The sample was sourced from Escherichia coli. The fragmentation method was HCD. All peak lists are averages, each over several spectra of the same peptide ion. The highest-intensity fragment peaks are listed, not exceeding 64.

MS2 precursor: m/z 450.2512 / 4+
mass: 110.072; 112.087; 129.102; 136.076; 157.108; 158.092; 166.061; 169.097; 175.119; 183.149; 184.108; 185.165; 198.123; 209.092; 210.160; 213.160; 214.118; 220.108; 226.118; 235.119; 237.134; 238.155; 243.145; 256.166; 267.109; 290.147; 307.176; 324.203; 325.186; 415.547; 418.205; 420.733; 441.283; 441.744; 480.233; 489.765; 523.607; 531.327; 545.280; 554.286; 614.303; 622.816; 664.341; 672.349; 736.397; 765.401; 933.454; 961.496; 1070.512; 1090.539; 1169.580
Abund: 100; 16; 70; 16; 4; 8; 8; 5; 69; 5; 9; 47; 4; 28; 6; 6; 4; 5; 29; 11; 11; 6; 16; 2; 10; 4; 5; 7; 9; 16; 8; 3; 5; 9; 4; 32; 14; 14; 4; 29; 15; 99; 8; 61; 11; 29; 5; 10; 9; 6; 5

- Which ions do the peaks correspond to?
  175.12: y1 | 290.15: y2 | 418.21: y3 | 765.40: y6 | 489.77: y8^2 | 554.29: y9^2 | 622.82: y10^2 | 415.55: y10^3 | 672.35: y11^2 | 736.40: y12^2 | 213.16: b2 | 157.11: y1-H2O | 158.09: y1-NH3 | 961.50: y8-NH3 | 1090.54: y9-NH3 | 545.28: y9-H2O^2 | 614.30: y10-NH3^2 | 185.17: a2 | 214.12: internal VN | 235.12: internal PH | 237.13: internal VH | 243.15: internal NK | 267.11: internal HE | 441.28: internal VNKV | 480.23: internal HEGR | 110.07: H immonium | 112.09: R-NH3 immonium

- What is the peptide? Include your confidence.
  LVNKVHEGRPHIQDR - 99%